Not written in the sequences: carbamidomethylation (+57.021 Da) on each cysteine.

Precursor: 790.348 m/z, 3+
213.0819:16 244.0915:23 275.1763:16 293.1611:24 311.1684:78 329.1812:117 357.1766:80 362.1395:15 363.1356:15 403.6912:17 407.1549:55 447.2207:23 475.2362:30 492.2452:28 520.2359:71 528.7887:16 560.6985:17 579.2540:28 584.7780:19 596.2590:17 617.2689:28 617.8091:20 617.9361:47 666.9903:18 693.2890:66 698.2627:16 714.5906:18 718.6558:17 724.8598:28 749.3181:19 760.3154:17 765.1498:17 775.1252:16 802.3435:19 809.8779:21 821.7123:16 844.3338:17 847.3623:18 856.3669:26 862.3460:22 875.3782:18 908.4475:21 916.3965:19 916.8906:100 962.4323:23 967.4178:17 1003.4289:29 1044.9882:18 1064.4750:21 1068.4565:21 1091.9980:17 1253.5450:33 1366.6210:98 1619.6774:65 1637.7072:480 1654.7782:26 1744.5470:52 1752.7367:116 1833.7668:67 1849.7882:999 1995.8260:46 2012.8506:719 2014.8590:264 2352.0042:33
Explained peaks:
244.09 b3+
329.18 a4+
357.18 b4+
492.25 a5+
520.24 b5+
579.25 y5+
856.37 y7+
916.40 y16-H2O++
916.89 y16-NH3++
1003.43 y8+
1637.71 y14+
1752.74 y15+
1849.79 y16+
1995.83 y17-NH3+
2012.85 y17+
Putative peptide: ADGIYPDPTNANHFYNCSQGK (99%)
Modified residues: only the fixed ones
Calculated monoisotopic mass: 2368.0179 Da
Bonds covered: 8 of 20
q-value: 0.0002
Protein: chitinase (LOC106565087, A0A1S3L8T9)
Position in protein: 450-470
Neutral mass: 2368.022 Da
Residues whose order the peaks leave open: A1-G3, P8-H13, Y15-N16, C17-K21

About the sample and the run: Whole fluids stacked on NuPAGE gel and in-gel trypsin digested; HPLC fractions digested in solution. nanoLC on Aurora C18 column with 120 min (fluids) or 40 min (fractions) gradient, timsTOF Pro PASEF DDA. The sample was digested using trypsin. For these measurements the instrument was timsTOF Pro.